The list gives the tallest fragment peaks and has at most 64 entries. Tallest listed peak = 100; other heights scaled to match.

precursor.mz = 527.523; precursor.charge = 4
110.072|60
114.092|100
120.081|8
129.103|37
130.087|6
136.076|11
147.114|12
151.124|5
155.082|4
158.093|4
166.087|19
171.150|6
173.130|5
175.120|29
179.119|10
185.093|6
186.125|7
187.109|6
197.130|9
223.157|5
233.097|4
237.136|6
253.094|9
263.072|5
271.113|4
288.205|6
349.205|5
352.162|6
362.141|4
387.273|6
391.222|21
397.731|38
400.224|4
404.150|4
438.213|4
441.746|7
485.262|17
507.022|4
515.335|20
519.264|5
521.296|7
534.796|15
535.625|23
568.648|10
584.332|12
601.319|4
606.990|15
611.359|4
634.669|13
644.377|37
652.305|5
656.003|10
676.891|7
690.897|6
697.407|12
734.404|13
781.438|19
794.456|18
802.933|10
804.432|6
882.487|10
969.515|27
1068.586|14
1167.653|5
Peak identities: y1 +R 175.12, y2 +L 288.21, y3 +V 387.27, y4 +Q 515.34, y5 +E 644.38, y6 +H 781.44, y6++ 391.22, y7 +T 882.49, y7++ 441.75, y8 +S 969.52, y8++ 485.26, y9 +V 1068.59, y9++ 534.80, y10 +V 1167.65, y10++ 584.33, y12++ +GK 676.89, y13++ +D 734.40, y14++ +H 802.93, y14+++ 535.63, y15+++ +V 568.65, y16+++ +D 606.99, y17+++ +M(ox) 656.00, b3 +(ac)-VM(ox)D 404.15, y1-NH3 158.09, b2-H2O 271.11, a1 114.09, GK internal 186.13, VS internal 187.11, VH internal 237.14, HD internal 253.09, M(ox)D internal 263.07, DVH internal 352.16, M(ox)DV internal 362.14, DGKV internal 400.22, HDGK internal 438.21, immonium H 110.07
Top hit: (ac)-VM(ox)DVHDGKVVSTHEQVLR - 85%
Modifications: acetylation on the N-terminus and oxidation on M2 | Chemical formula: C89H147N27O30S | Calculated monoisotopic mass: 2106.0528 Da | Share of listed intensity explained: 67% | Bonds covered: 16 of 17 | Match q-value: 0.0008 | Protein's organism: Homo sapiens | Order not shown by the fragments: G7-K8

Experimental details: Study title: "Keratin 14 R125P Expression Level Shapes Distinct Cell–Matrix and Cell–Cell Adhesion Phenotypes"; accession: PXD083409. The sample comes from Homo sapiens. Experimental condition: material: integrin adhesion complexes from keratinocytes; time: 72 h culture; extract: DTBP-crosslinked integrin adhesion complex isolation, in-gel trypsin digestion. The proteins underwent trypsin digestion. The instrument was Q Exactive HF.